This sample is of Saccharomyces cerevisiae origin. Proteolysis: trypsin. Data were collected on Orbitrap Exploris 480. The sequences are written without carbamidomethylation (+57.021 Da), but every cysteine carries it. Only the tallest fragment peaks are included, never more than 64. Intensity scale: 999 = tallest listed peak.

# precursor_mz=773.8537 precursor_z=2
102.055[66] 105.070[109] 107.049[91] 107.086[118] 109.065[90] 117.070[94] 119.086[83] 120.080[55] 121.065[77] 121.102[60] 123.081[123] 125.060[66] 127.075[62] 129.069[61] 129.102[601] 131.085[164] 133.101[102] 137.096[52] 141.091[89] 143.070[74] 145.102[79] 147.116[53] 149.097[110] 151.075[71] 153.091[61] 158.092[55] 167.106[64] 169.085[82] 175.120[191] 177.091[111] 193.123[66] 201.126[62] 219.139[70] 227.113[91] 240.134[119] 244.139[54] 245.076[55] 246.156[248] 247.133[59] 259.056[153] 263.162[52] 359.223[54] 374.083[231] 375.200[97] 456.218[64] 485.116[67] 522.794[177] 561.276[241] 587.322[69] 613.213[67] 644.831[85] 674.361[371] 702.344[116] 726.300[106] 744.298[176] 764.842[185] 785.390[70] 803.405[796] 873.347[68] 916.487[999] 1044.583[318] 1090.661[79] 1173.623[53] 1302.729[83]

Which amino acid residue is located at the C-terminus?
R, that is, arginine.

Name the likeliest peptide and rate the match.
(+27.99)-DDDEKLELWEAR
Confidence: good, 90%

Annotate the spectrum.
y7 916.487
y6 803.405
y5 674.361
y8 1044.583
y2 246.156
y4 561.276
b3 374.083
y1 175.120
prec-18^2 764.842
y8^2 522.794
b6 744.298
b2 259.056
y11^2 702.344
b6-18 726.300
y3 375.200
y10^2 644.831
y6-18 785.390
y9^2 587.322
b7 873.347
b4-18 485.116
b5-18 613.213
E immonium 102.055
y1-17 158.092
int. DE 245.076
y9 1173.623

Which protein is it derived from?
D-lactate dehydrogenase [cytochrome] 1, mitochondrial (DLD1, P32891), residues 425 to 436.